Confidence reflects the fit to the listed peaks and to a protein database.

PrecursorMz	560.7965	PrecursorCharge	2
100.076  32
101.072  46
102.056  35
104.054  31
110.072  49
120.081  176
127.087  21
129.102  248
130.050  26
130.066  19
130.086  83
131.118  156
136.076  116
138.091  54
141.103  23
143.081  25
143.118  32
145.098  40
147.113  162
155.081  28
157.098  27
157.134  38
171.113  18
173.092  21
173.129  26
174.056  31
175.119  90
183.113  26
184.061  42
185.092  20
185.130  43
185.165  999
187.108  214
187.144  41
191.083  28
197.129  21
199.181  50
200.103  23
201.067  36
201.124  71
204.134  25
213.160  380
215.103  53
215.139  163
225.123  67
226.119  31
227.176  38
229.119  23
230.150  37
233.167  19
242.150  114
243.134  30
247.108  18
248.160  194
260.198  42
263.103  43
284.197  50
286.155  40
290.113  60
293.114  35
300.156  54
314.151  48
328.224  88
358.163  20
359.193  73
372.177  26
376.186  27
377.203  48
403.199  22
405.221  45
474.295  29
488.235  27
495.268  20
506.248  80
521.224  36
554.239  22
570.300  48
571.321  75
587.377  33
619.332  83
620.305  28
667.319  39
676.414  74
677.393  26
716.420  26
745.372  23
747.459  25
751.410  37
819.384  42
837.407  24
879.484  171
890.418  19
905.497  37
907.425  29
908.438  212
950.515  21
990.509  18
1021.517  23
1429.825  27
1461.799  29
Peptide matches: {"VIAW(diox)LEETK": "90%"}
Modifications: dioxidation on W4; Molecular formula: C51H81N11O17; Calculated monoisotopic mass: 1119.5812 Da; Mass error: -2.4 ppm; Bonds covered: 8 of 8; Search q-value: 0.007; Species: Bacillus subtilis; Neutral mass: 1119.578 Da; Order not fixed by the main ion series: none
Assigned peaks:
ion	m/z
Imm-E	102.056
y1-H2O	129.102
y1-NH3	130.086
y1	147.113
a2	185.165
b2	213.160
y2-H2O	230.150
y2	248.160
b3	284.197
y3-H2O	359.193
int LEE	372.177
y3	377.203
int IAW(diox)	403.199
y4-H2O	488.235
y4	506.248
y5	619.332
y6-H2O	819.384
y6	837.407
y7-H2O	890.418
y7	908.438
y8	1021.517

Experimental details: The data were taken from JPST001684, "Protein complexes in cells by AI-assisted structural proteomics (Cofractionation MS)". Organism(s): Bacillus subtilis subsp. subtilis str. 168. Experimental condition: strain: 168. Protein digestion was performed with trypsin. The peptides were measured on Q Exactive.